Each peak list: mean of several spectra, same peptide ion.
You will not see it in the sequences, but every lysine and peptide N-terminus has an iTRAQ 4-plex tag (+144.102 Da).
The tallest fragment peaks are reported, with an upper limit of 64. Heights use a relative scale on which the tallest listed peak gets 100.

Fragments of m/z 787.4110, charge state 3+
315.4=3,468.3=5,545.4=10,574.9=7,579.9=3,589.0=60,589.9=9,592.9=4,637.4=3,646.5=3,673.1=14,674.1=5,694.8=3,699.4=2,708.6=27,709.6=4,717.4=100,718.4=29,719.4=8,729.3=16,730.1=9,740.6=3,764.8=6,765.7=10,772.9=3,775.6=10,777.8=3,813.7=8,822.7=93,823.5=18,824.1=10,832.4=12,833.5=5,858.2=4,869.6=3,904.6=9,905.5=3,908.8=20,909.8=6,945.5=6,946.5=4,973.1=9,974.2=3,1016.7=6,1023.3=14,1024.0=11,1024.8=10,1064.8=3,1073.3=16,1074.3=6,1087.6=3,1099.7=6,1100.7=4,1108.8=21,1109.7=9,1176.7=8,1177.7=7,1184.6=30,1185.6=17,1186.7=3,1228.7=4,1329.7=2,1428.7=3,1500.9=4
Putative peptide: AVTETEEKPAALDPSSEAAR (very strong, 99%)
Formula: C94[13C]6H166N26[15N]2O37
Monoisotopic mass: 2359.2111 Da
Cleavages seen: 13 of 19
Source protein: Small ribosomal subunit protein cS22 (PSRP2, Q8VYM4)
Species: Arabidopsis thaliana
Order not shown by the fragments: P14-R20
Ions assigned:
- 717.4: y7
- 822.7: b13++
- 589.0: b8++
- 1184.6: y12
- 718.4: y7 iso1
- 708.6: b11++
- 908.8: y16++
- 1185.6: y12 iso1
- 1073.3: y19++
- 729.3: y13++
- 673.1: b10++
- 832.4: y8
- 775.6: b6
- 545.4: b4
- 904.6: b7
- 973.1: y17++
- 813.7: b13-H2O++
- 1176.7: b8
- 1177.7: b8 iso1
- 1016.7: y10
- 945.5: y9
- 833.5: y8 iso1
- 858.2: y15++
- 946.5: y9 iso1
- 592.9: y12++
- 637.4: b9++
- 1087.6: y11
- 315.4: b2
- 646.5: b5

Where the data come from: The material is from Arabidopsis thaliana. Spectra were acquired by CID fragmentation. Expect fragment mass errors of up to 0.5 m/z.